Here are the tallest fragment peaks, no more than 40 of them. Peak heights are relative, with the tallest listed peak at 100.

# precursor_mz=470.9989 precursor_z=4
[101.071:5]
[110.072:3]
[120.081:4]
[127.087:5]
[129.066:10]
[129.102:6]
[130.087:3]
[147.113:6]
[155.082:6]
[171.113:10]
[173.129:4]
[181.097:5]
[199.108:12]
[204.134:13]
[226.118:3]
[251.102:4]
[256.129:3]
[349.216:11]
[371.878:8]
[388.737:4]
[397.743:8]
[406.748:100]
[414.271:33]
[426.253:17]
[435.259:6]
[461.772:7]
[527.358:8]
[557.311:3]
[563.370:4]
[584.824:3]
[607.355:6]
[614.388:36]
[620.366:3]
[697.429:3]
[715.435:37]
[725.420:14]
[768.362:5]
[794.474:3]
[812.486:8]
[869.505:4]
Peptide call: GGDRVPADLRIISSHGCK
Conf.: 0.60
Peak labels:
  371.878 y10+++
  129.102 y1-H2O
  147.113 y1
  768.362 b8
  130.087 y1-NH3
  110.072 imm H
  557.311 y10++
Probably mixed in: AGPTSLPLGK [z=2] - b2 129.066, y2 204.134, b3 226.118, y4 414.271, y5 527.358, y6 614.388, y7 715.435, y8 812.486, y9 869.505

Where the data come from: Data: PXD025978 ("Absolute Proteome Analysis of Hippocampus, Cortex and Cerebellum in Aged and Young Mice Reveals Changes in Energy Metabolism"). The sample is from Mus musculus. Experimental condition: strain: C57BL/10J; extract: SDS lysate, MED FASP LysC and trypsin digest. The proteins underwent trypsin digestion. Which instrument and fragmentation? Q Exactive HF and HCD.